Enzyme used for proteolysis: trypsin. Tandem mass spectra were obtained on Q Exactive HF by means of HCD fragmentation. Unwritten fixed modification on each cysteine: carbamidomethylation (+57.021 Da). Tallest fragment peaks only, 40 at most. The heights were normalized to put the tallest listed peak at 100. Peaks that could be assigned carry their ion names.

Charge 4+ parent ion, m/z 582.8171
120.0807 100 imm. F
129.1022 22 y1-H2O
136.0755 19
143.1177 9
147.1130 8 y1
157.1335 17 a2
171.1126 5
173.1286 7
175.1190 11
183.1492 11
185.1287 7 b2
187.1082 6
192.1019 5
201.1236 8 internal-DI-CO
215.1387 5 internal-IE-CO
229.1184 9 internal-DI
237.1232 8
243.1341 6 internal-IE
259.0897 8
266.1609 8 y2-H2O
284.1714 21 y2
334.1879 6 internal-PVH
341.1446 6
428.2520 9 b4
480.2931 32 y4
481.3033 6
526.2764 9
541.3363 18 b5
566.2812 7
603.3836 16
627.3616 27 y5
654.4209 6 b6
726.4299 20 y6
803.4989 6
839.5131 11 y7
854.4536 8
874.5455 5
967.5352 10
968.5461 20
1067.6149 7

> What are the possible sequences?
1. ALKDIIEEFSDVEIVFPVHK, 0.99

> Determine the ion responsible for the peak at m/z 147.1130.
The identity of the m/z 147.1130 peak is y1: the last residue (K), charge 1+.

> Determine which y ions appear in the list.
y1, y2, y4, y5, y6 and y7.

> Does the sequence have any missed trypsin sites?
1; cleavage was missed after K3.